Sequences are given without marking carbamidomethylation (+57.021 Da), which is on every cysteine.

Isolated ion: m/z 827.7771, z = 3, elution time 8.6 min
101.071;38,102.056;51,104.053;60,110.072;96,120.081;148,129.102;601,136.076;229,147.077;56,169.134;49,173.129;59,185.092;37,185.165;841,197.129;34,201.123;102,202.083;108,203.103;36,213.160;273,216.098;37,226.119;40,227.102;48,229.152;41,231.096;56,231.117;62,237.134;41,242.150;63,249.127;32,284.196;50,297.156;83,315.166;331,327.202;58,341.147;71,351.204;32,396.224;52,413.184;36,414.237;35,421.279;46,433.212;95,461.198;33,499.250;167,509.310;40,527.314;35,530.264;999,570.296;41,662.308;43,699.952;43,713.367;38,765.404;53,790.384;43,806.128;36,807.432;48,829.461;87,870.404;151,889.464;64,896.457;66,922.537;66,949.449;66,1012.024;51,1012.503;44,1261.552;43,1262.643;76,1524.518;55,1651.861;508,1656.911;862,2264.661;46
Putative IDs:
- LVNSLYPEGSKPVKVPENPPSMV (confidence 90%)
Modified residues: none; Calculated monoisotopic mass: 2480.2985 Da; Cleavages seen: 8 of 22; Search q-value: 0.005; Order not shown by the fragments: L1-V2, Y6-V15, P16-N18, P20-S21, M22-V23
Marked peaks: E immonium = 102.056; M immonium = 104.053; Y immonium = 136.076; a2 = 185.165; b2 = 213.160; y2-H2O = 231.117; y2 = 249.127; internal NSL-H2O = 297.156; internal NSL = 315.166; b3 = 327.202; internal PEN = 341.147; b4-H2O = 396.224; internal PPSM = 413.184; b4 = 414.237; y4 = 433.212; internal PEGSK = 499.250; b5-H2O = 509.310; b5 = 527.314; y5 = 530.264; y8 = 870.404

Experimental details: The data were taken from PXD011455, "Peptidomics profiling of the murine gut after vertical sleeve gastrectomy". The sample was taken from Mus musculus. Tissue homogenised in 6M guanidine HCl, proteins precipitated with 80% acetonitrile, HLB micro-elution SPE, reduction and alkylation; nano and normal flow LC-MS/MS on Ultimate 3000 with Q Exactive Plus, data-dependent acquisition, intact peptide search. Sample details: extract: 80% acetonitrile supernatant, HLB solid phase extraction, reduced and alkylated peptides. Take into account that no protease digestion was applied to these peptides.